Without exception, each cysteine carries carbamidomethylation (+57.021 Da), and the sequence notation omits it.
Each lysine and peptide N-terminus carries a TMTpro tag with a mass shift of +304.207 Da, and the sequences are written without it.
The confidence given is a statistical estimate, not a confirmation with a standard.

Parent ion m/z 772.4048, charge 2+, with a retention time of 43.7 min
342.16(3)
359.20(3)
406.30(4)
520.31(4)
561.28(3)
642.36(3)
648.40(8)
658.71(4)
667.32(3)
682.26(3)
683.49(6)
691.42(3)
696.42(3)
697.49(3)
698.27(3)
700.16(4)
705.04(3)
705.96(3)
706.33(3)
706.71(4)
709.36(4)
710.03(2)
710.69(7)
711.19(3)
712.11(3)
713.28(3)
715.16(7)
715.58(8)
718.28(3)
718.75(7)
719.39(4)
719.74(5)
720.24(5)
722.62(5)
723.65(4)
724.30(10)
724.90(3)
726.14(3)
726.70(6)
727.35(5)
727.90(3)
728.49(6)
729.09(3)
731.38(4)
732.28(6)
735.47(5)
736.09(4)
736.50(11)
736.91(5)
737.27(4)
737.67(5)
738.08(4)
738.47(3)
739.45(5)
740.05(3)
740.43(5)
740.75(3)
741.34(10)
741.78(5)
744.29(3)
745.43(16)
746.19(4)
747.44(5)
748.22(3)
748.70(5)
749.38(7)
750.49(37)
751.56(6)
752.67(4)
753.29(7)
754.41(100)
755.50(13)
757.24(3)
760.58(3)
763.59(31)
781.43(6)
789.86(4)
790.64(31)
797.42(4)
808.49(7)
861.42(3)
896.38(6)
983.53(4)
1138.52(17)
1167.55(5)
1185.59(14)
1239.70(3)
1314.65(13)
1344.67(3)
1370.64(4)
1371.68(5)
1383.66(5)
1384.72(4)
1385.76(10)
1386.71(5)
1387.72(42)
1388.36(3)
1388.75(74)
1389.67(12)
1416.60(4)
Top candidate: TGGYNVSTTPSR, probability 85%
Modifications: only the fixed ones
Intensity explained: 15%
Backbone bonds with an ion: 7 of 11
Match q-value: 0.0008
Protein's organism: Streptomyces formicae
Precursor neutral mass: 1542.795 Da
What each peak is: 342.16 = y3-NH3; 359.20 = y3; 406.30 = b1; 520.31 = b3; 561.28 = y5; 648.40 = y6; 683.49 = b4; 747.44 = y7; 763.59 = p-H2O^2; 797.42 = b5; 861.42 = y8; 896.38 = b6; 983.53 = b7; 1138.52 = y11; 1167.55 = b9-H2O; 1185.59 = b9

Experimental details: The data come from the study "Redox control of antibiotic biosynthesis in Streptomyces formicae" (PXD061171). The material is from Streptomyces formicae. The sample: material: whole-cell biomass; medium: SFM agar; time: 5 days growth. The digesting enzyme was trypsin. Fragmentation: CID; instrument: Orbitrap Eclipse. MS2 resolution: low (0.5 m/z tolerance).